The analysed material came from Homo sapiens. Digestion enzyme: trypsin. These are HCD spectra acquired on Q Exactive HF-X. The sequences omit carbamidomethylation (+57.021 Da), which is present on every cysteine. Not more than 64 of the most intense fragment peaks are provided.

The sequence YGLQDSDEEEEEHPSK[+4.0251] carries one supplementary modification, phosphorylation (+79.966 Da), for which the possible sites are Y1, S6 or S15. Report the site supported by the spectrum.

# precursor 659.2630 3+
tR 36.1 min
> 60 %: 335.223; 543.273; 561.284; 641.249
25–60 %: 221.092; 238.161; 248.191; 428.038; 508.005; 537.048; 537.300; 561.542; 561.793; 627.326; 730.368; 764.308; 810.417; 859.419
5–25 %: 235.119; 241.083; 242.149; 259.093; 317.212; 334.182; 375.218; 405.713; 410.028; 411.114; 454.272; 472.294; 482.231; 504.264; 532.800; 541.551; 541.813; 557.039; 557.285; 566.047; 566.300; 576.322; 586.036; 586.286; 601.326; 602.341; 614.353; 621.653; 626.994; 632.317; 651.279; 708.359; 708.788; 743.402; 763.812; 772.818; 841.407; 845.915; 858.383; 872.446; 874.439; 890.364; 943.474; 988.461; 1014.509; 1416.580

It is on S6, making the peptide YGLQDS[+79.9663]DEEEEEHPSK[+4.0251]. It is S6, and not Y1, that fits b2 at 221.092 and b3 at 334.182. Judged by y3 at 335.223, y6 at 730.368 and y7 at 859.419, the fit is to S6 and not to S15.

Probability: 0.99
Interpreted peaks: y3 at 335.223; b2 at 221.092; y7 at 859.419; y6 at 730.368; y12-H3PO4++ at 708.788; y8 at 988.461; y5 at 601.326; b8-H3PO4 at 890.364; y3-H2O at 317.212; y12-H3PO4 at 1416.580; b3 at 334.182; y4-H2O at 454.272; y13-H3PO4++ at 772.818; y7-H2O at 841.407; y11-H3PO4++ at 651.279